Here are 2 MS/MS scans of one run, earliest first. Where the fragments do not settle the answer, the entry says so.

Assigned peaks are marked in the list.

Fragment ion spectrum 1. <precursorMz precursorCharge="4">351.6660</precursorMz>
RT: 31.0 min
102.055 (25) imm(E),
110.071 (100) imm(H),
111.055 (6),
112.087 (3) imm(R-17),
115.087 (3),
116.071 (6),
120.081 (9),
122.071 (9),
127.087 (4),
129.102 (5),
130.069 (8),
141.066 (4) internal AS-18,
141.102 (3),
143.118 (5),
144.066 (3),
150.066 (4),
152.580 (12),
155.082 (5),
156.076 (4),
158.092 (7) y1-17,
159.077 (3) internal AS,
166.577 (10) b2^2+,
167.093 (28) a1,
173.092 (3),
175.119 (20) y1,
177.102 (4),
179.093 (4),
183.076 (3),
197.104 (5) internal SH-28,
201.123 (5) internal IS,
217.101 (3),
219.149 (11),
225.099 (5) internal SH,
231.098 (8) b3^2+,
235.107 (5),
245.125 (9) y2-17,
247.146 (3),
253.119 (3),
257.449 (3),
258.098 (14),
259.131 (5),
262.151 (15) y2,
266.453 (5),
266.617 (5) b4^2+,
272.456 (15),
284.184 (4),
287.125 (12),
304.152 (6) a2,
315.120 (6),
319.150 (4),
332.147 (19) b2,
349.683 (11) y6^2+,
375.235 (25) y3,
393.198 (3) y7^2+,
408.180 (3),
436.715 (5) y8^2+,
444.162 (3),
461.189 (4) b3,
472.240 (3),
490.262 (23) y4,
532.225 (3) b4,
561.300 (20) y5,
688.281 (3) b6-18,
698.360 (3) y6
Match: [+57.0215]-HHEASSHADISR [0.35]; HH[+57.0215]EASSHADISR [0.20]; H[+57.0215]HEASSHADISR [0.20]

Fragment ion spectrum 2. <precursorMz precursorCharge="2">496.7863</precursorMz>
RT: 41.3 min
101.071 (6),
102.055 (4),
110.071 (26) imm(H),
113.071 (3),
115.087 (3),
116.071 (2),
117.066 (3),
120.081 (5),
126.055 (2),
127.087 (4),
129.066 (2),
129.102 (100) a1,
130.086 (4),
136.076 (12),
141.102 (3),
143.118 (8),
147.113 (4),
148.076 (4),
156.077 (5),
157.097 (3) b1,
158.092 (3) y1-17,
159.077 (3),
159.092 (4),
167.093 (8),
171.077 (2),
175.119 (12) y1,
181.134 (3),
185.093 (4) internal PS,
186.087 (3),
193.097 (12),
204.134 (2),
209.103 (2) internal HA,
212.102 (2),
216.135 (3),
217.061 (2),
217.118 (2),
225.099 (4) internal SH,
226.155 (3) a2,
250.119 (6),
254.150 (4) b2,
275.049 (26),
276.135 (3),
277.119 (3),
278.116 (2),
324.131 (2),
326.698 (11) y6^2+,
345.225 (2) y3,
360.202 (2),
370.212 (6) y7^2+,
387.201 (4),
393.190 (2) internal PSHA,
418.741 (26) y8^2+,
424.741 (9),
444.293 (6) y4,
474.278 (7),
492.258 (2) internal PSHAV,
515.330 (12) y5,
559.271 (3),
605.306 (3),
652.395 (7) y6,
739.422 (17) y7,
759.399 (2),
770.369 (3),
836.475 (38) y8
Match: [+57.0215]-VPSHAVVAR [0.85]
Elemental formula: C43H73N15O12; Calculated monoisotopic mass: 991.5563 Da

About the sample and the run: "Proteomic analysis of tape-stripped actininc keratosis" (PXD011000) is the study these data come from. The biological material was derived from Homo sapiens. Experimental condition: material: skin stratum corneum (tape strip); clinical group: normal skin. Proteins were cut into peptides with trypsin. Measured on Q Exactive (HCD).